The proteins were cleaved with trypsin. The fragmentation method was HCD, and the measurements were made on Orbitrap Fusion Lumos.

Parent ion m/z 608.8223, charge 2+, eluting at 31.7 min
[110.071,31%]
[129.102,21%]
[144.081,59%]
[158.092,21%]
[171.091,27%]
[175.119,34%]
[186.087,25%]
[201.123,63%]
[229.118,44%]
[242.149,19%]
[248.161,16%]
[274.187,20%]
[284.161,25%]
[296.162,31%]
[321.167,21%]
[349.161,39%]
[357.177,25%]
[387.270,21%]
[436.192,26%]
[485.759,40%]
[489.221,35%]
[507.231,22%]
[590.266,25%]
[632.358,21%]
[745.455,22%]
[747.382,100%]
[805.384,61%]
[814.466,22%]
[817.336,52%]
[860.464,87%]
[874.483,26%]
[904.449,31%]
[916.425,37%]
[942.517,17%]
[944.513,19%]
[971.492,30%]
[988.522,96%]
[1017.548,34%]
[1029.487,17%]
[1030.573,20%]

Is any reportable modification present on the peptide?
Yes. Mods: formylation on S5.

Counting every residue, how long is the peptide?
Peptide length = 10 residues.

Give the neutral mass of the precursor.
1215.630 Da, where the mass equals 2 times (m/z − 1.00728).

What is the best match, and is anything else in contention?
VEQLS(fo)NMIVR [fairly high, 90%]

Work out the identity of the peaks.
y1-17 at 158.092 | y1 at 175.119 | a2 at 201.123 | b2 at 229.118 | int(QL) at 242.149 | y2 at 274.187 | b3 at 357.177 | y3 at 387.270 | y8-18^2 at 485.759 | y5 at 632.358 | y6 at 747.382 | y7 at 860.464 | y8-17 at 971.492 | y8 at 988.522

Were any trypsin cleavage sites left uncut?
None.

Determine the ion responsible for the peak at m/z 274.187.
The ion y2 gives the peak at m/z 274.187; it corresponds to the last 2 residues (VR), charge 1+.

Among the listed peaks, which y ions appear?
y1, y2, y3, y5, y6, y7 and y8.